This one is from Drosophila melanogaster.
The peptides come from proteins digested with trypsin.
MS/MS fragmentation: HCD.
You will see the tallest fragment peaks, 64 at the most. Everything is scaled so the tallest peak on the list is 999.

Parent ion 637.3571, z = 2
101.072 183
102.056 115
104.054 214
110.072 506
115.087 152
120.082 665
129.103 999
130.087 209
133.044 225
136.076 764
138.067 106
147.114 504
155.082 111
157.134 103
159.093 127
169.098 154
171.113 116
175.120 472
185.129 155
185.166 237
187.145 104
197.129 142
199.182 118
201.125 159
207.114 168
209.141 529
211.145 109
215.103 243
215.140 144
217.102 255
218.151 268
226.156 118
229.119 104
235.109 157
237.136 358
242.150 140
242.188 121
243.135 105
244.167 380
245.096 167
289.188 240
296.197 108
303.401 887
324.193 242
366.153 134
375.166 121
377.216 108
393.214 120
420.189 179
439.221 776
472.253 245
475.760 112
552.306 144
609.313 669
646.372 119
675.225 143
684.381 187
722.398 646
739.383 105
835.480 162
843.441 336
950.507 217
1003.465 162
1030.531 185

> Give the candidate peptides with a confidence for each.
(-17.03)-QLVDLLHNNPK 90%

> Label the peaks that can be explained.
- 129.10: y1-H2O
- 439.22: b4
- 609.31: y5
- 722.40: y6
- 110.07: Imm-H
- 147.11: y1
- 244.17: y2
- 472.25: y4
- 324.19: b3
- 950.51: y8
- 130.09: y1-NH3
- 1030.53: b9
- 101.07: Imm-Q
- 207.11: b2-H2O
- 835.48: y7
- 552.31: b5
- 197.13: a2
- 366.15: int HNN
- 393.21: b7-NH3++
- 226.16: y2-H2O
- 475.76: y8++
- 296.20: a3